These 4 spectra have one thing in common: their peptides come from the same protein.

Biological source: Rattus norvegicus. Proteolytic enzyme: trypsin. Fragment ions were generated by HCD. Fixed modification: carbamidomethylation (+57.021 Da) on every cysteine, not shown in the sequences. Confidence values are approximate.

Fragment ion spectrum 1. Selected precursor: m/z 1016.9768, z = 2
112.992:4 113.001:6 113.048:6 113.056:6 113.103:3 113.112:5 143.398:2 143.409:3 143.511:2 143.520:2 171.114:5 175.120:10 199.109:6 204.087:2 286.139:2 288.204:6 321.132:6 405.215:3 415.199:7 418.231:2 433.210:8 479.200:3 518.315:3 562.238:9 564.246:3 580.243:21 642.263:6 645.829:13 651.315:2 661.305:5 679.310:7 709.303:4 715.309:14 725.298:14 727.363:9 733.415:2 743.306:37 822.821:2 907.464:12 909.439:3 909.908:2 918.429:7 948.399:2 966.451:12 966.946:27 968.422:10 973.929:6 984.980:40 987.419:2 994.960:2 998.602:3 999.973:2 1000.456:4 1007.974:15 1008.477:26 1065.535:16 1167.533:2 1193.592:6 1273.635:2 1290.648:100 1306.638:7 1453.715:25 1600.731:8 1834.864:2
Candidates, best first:
#1 TPSFM(ox)YPQGTSSSQMVLR, confident, 99%
Peaks accounted for:
y12 1290.648
parent-CH4SO²⁺ 984.980
b6 743.306
parent-NH3²⁺ 1008.477
y13 1453.715
b5 580.243
y10 1065.535
parent-H2O²⁺ 1007.974
b6-H2O 725.298
a6 715.309
y12²⁺ 645.829
y8 907.464
y17²⁺ 966.451
b8 968.422
y1 175.120
b5-H2O 562.238
y13²⁺ 727.363
b4 433.210
y14 1600.731
b4-H2O 415.199
b6-CH4SO 679.310
y2 288.204
internal PSFM(ox)Y 642.263
y11 1193.592
b2 199.109
a2 171.114
y4 518.315
a4 405.215
internal PSFM(ox) 479.200
y16 1834.864
y6 733.415
b3 286.139
y12-NH3 1273.635

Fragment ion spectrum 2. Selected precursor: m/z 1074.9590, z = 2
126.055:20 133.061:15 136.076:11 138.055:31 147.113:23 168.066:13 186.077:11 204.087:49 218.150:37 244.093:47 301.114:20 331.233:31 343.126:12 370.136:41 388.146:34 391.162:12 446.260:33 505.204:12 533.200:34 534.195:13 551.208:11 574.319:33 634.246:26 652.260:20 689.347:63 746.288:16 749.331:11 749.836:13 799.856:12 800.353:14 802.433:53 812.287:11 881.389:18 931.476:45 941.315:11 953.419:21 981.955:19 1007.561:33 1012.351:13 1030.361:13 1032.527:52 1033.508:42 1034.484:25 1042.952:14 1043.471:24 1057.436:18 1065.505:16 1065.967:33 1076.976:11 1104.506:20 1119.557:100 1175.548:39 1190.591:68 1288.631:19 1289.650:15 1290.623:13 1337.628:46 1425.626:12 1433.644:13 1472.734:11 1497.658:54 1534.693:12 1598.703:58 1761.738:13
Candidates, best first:
#1 DQGSYTCM(ox)ASTELDQDLAK, confident, 99%
Peaks accounted for:
y10 1119.557
y11 1190.591
y6 689.347
y14 1598.703
y13 1497.658
y7 802.433
y9 1032.527
b2 244.093
y12 1337.628
y8 931.476
b4-H2O 370.136
y2 218.150
b4 388.146
b5-H2O 533.200
y5 574.319
y4 446.260
y3 331.233
b6-H2O 634.246
y1 147.113
y17²⁺ 953.419
b3 301.114
b6 652.260
y15²⁺ 881.389
y14²⁺ isotope 800.353
parent-CH4SO²⁺ 1042.952
b9-H2O 1012.351
y13²⁺ isotope 749.836
b9 1030.361
y14²⁺ 799.856
b5 551.208
y13²⁺ 749.331
immonium Y 136.076
b8-H2O 941.315
b7 812.287

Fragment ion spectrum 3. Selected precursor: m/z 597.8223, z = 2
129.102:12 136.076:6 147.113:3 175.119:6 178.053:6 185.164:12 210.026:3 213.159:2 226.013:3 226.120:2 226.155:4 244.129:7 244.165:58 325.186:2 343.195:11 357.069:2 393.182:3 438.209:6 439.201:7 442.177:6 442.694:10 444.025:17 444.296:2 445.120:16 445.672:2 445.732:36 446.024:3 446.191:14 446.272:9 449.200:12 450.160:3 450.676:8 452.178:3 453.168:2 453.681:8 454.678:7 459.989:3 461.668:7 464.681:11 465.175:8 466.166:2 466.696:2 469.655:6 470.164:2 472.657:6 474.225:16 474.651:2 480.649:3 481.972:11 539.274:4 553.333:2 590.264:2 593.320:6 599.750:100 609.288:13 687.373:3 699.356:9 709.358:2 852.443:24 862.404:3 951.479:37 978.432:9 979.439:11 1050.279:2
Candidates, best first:
#1 KDVPLGPEDPK, confident, 99%
Peaks accounted for:
y2 244.165
b9 951.479
y8 852.443
internal PLGPED 609.288
y1-H2O 129.102
b3 343.195
b2 244.129
y2-H2O 226.155
y1 147.113
b5 553.333
b2-H2O 226.120
b3-H2O 325.186

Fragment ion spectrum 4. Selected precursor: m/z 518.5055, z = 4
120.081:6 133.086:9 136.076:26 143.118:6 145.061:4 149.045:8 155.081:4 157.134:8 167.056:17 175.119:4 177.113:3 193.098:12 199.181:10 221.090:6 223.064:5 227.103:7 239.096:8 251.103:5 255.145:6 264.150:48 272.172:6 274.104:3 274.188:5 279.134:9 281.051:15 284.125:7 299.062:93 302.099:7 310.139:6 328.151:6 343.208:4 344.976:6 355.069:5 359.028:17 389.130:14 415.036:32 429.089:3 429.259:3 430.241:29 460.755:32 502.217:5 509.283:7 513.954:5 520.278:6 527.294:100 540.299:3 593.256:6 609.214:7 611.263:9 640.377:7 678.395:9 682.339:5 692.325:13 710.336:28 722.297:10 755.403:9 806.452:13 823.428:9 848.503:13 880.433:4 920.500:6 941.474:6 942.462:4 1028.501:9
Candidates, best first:
#1 GPEPETVIGYSGEDLPSAPR, confident, 99%
Peaks accounted for:
y5 527.294
y5²⁺ 264.150
y4 430.241
b7 710.336
immonium Y 136.076
internal SGED 389.130
b7-H2O 692.325
internal GY-CO 193.098
b8 823.428
b6 611.263
y7 755.403
y10 1028.501
b3 284.125
internal PE 227.103
y5-H2O 509.283
y6 640.377
internal GED 302.099
b6-H2O 593.256
y9 941.474
y2-NH3 255.145
internal PET-H2O 310.139
y2 272.172
internal GY 221.090
internal PET 328.151
a7 682.339
internal YS 251.103
b2 155.081
y1 175.119
b9 880.433
y3 343.208
internal SG 145.061
internal PETVI 540.299
internal SGE 274.104

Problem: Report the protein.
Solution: Neurofascin (Nfasc, P97685).

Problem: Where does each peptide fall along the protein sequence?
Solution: TPSFMYPQGTSSSQMVLR (243-260), DQGSYTCMASTELDQDLAK (586-604), GPEPETVIGYSGEDLPSAPR (810-829), KDVPLGPEDPK (1145-1155).

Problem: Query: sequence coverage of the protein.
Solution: Covered residues: 68/1240 (5%).